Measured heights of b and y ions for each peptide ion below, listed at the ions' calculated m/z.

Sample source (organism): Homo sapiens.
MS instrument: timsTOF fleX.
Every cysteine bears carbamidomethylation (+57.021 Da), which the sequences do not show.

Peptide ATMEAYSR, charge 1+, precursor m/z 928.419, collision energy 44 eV
433.175	45	b4
496.251	71	y4
504.212	9	b5
625.294	84	y5
667.276	100	b6

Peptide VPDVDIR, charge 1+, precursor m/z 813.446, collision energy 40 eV
288.203	75	y2
403.230	27	y3
502.298	71	y4
617.325	100	y5
639.335	47	b6

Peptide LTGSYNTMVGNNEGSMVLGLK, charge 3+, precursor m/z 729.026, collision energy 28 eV
317.218	100	y3
430.302	38	y4
467.257	70	y9^2
524.279	14	y10^2
659.345	69	y13^2
737.346	58	b7
747.443	73	y7
804.465	77	y8
868.387	74	b8
967.455	75	b9
1024.477	96	b10
1218.615	95	y12

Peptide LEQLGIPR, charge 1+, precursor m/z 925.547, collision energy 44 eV
272.172	72	y2
484.277	77	b4
541.298	68	b5
654.382	78	b6
683.420	100	y6

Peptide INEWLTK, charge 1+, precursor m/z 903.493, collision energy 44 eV
248.160	100	y2
357.177	73	b3
361.245	56	y3
543.256	78	b4
547.324	91	y4
656.340	27	b5
676.366	39	y5
757.388	65	b6
790.409	71	y6

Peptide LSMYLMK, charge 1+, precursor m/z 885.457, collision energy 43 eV
391.237	63	y3
495.227	32	b4
554.301	96	y4
608.311	100	b5
739.352	54	b6
772.373	52	y6

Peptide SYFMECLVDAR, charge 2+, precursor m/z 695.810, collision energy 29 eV
246.156	68	y2
398.171	82	b3
460.251	61	y4
573.336	57	y5
733.366	67	y6
818.285	47	b6
862.409	100	y7
931.369	51	b7
993.449	46	y8
1140.518	55	y9

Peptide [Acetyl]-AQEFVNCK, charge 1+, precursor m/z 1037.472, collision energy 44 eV
307.143	95	y2
371.156	45	b3
421.186	35	y3
518.225	100	b4
520.255	84	y4
617.293	57	b5
667.323	94	y5
891.367	46	b7

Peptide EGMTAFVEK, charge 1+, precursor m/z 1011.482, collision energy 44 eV
318.112	91	b3
490.197	100	b5
522.292	53	y4
593.329	83	y5
637.265	83	b6
736.333	94	b7

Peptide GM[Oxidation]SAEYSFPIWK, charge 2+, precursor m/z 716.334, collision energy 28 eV
333.192	9	y2
446.276	60	y3
492.176	54	b5
543.329	100	y4
690.397	59	y5
742.271	79	b7
777.429	75	y6
889.340	9	b8
940.493	11	y7
1069.535	56	y8
1099.476	53	b10
1140.572	34	y9
1227.604	89	y10
1285.556	61	b11

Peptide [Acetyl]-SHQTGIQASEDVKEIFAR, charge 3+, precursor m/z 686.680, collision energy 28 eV
395.167	85	b3
496.215	58	b4
553.237	27	b5
597.312	94	y10^2
598.763	70	b11^2
635.351	47	y5
666.321	65	b6
763.446	56	y6
781.912	100	y14^2
794.379	79	b7
832.436	71	y15^2
862.515	32	y7
865.416	63	b8
896.465	90	y16^2
1081.491	49	b10
1193.616	85	y10
1264.653	70	y11

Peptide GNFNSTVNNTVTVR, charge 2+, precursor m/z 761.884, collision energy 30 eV
274.187	76	y2
375.235	81	y3
433.183	50	b4
474.303	41	y4
520.215	21	b5
575.351	69	y5
621.263	10	b6
689.394	66	y6
720.331	72	b7
803.437	81	y7
902.505	17	y8
1003.553	59	y9
1090.585	100	y10
1204.628	75	y11
1351.696	25	y12

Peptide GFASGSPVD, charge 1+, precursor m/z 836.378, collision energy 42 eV
330.166	100	y3
363.166	59	b4
417.198	82	y4
474.219	40	y5
507.220	54	b6
561.251	59	y6
604.273	45	b7
632.289	52	y7
703.341	66	b8

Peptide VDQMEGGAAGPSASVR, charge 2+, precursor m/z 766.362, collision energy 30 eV
343.161	63	b3
432.257	100	y4
603.244	97	b5
616.341	71	y6
660.266	76	b6
673.363	73	y7
717.287	62	b7
744.400	93	y8
788.324	53	b8
815.437	51	y9
859.361	67	b9
872.458	41	y10
929.480	56	y11
1058.522	63	y12
1171.505	55	b13
1189.563	62	y13
1258.537	38	b14
1357.605	73	b15